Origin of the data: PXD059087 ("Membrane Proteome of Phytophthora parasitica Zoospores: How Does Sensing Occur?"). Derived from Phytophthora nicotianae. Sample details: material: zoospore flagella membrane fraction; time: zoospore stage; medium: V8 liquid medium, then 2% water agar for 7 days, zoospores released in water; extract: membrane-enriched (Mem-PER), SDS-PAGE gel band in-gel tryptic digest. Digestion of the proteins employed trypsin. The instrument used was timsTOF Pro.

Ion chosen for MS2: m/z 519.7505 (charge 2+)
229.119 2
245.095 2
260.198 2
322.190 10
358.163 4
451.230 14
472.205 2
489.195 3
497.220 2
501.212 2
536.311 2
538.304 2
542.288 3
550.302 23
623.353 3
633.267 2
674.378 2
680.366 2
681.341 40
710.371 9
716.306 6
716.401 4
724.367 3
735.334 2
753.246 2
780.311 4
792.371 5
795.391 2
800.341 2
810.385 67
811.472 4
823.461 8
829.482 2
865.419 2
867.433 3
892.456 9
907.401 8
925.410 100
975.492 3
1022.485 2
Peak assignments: b2 (229.119), y2 (322.190), b3 (358.163), y3 (451.230), b4 (489.195), y4 (550.302), y5 (681.341), y6-H2O (792.371), y6 (810.385), y7-H2O (907.401), y7 (925.410)
Match: IDEMVEFR (prob. 99%)
Modified residues: none
Chemical formula: C45H71N11O15S
Precursor error: +1.2 ppm
Share of listed intensity explained: 75%
Backbone bonds with an ion: 6 of 7
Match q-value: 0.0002
Protein's organism: Phytophthora nicotianae
Order taken from the database: F7-R8